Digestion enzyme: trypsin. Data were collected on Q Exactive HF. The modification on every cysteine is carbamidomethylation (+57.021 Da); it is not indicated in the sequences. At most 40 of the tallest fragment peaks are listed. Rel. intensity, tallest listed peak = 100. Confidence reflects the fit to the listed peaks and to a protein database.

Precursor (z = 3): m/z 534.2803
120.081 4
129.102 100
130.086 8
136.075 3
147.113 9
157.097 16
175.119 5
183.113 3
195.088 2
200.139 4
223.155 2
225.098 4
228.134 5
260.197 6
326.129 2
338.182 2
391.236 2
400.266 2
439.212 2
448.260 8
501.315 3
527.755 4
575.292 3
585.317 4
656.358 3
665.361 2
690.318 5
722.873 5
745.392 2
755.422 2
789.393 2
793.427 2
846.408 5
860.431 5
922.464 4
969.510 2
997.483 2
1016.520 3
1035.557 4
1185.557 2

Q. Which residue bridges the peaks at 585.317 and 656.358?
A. Measured gap 71.041 versus residue mass 71.037: a match to alanine (A).

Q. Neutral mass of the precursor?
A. 1599.819 Da, which is the difference m/z − 1.00728 multiplied by 3.

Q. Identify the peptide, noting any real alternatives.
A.
* GVDGFRVDVAHGMIK | 99%

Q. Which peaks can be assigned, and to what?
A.
y1: 147.113
y2: 260.197
y3: 391.236
y4: 448.260
y5: 585.317
y6: 656.358
y7: 755.422
y9: 969.510
y12^2: 665.361
y13^2: 722.873
b2: 157.097
b8: 846.408
b10: 1016.520
y1-NH3: 130.086
a2: 129.102
internal HG: 195.088
internal HGM: 326.129
internal HGMI: 439.212
immonium F: 120.081